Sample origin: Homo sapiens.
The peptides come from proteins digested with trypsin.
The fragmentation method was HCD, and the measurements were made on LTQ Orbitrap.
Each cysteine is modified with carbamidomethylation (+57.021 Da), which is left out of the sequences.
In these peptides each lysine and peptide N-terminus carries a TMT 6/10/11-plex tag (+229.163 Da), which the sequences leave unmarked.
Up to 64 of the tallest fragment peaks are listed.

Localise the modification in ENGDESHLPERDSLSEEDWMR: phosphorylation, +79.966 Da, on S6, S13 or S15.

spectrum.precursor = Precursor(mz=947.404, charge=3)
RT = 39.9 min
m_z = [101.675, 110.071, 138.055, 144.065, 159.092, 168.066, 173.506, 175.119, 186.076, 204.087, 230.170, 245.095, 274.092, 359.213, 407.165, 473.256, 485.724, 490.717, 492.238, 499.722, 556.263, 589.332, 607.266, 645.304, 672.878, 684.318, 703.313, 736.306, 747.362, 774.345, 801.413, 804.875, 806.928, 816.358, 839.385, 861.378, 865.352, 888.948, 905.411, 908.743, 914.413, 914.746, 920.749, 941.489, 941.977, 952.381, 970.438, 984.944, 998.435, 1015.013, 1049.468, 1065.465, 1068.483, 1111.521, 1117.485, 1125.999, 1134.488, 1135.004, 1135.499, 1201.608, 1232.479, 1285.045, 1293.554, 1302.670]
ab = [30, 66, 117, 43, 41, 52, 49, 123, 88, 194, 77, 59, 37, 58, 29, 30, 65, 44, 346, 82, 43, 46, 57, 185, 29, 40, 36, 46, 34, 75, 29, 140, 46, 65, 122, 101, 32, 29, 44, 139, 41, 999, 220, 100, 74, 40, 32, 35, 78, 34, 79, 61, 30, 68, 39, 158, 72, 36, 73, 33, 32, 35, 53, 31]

It sits on S13: ENGDESHLPERDS[Phospho]LSEEDWMR. Ion(s) y7 at 952.381 and y8 at 1065.465: match for S13, no match for S15. Compatible with b7²⁺ at 499.722, b12²⁺ at 804.875 and b6 at 861.378: S13. Not compatible: S6.

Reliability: near certain
Interpreted peaks: [(110.071, "Imm-H"), (159.092, "Imm-W"), (175.119, "y1"), (230.170, "whole tag"), (359.213, "b1"), (473.256, "b2"), (490.717, "b7-H2O²⁺"), (492.238, "y3"), (499.722, "b7²⁺"), (556.263, "b8²⁺"), (607.266, "y4"), (645.304, "b4"), (703.313, "y11-H3PO4²⁺"), (736.306, "y5"), (747.362, "b11²⁺"), (774.345, "b5"), (804.875, "b12²⁺"), (816.358, "y13-H3PO4²⁺"), (839.385, "b13-H3PO4²⁺"), (861.378, "b6"), (865.352, "y6"), (914.746, "precursor-H3PO4³⁺"), (952.381, "y7"), (970.438, "a7"), (984.944, "y16-H3PO4²⁺"), (998.435, "b7"), (1049.468, "y17-H3PO4²⁺"), (1065.465, "y8"), (1068.483, "b17-H3PO4²⁺"), (1111.521, "b8"), (1125.999, "b18-H3PO4²⁺"), (1134.488, "y9-H3PO4"), (1135.499, "y19-H3PO4²⁺")]